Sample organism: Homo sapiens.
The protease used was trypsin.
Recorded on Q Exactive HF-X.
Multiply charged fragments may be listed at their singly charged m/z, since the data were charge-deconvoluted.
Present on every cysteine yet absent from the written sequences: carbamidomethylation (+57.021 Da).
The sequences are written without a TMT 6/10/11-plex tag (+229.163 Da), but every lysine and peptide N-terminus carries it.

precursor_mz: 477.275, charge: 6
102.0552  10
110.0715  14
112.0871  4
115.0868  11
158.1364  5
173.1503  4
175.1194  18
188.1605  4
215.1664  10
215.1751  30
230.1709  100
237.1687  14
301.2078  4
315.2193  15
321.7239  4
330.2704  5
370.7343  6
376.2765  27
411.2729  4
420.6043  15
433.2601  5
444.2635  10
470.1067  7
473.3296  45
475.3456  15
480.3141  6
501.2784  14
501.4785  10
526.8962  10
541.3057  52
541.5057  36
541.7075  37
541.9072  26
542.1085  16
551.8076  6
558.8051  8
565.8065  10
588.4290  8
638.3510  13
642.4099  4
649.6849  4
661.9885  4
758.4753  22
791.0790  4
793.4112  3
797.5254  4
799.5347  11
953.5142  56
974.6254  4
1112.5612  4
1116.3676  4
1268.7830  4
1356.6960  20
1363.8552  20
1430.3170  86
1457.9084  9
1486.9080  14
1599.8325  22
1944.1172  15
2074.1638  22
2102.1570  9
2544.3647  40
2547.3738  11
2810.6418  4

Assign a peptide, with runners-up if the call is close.
KADKESRPENEEERPK
ID confidence: secure

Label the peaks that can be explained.
m/z 376.2765: y1
m/z 473.3296: y2
m/z 237.1687: y2++
m/z 315.2193: y3++
m/z 758.4753: y4
m/z 444.2635: y5++
m/z 565.8065: y7++
m/z 1356.6960: y9
m/z 1599.8325: y11
m/z 420.6043: b5+++
m/z 370.7343: y4-H2O++
m/z 102.0552: immonium E
m/z 112.0871: immonium R-NH3
m/z 230.1709: intact tag